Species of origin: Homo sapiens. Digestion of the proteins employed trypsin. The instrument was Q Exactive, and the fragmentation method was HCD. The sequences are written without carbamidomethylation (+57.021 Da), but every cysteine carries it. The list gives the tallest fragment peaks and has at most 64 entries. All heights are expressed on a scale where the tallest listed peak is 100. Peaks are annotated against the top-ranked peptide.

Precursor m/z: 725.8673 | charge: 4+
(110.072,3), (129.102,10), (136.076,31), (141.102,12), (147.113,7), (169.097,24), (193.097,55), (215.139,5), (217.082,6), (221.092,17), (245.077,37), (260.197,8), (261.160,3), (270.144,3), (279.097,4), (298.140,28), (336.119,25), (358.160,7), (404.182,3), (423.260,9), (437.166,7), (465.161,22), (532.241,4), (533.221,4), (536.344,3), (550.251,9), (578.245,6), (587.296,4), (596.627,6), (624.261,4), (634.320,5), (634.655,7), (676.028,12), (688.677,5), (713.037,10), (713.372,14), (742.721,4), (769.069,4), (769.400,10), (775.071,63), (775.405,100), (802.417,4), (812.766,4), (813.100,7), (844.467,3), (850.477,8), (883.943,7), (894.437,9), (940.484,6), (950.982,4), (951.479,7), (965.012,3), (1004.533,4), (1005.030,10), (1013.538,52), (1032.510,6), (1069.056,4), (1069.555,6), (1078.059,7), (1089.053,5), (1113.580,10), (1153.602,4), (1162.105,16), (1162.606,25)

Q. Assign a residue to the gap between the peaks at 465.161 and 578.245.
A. The residue matching the gap of 113.084 is leucine or isoleucine (L/I), residue mass 113.084.

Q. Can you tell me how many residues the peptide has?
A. 25 residues.

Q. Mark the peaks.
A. y20(3+)+i (775.405), y20(3+) (775.071), a2 (193.097), y17(2+) (1013.538), int DE (245.077), imm(Y) (136.076), int PAE (298.140), b3 (336.119), y20(2+)+i (1162.606), int PA (169.097), b4 (465.161), b2 (221.092), y20(2+) (1162.105), y17(3+) (676.028), int PA-CO (141.102), y17-NH3(2+) (1005.030), y1-H2O (129.102), y19(2+) (1113.580), y3 (423.260), a5 (550.251), y14(2+) (850.477), y2 (260.197), y21(3+)+i (813.100), a4 (437.166), y18(2+) (1078.059), y1 (147.113), int DEI (358.160), int DE-CO (217.082), b5 (578.245), y18-NH3(2+) (1069.555), int YD (279.097), y21(3+) (812.766), y17-H2O(2+) (1004.533), y20-NH3(2+) (1153.602), y19(3+) (742.721), y18-H2O(2+) (1069.056), int PAEPND (624.261), y16(2+) (965.012), imm(H) (110.072), y7 (844.467), y4 (536.344)

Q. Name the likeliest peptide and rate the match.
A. GYDEIPAEPNDKTEILRDGNHLYLK [0.99]

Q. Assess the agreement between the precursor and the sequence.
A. The mass error is +1.7 ppm, as the calculated m/z is 725.8661.

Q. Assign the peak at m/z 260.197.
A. The peak at m/z 260.197 is y2: the last 2 residues (LK), charge 1+.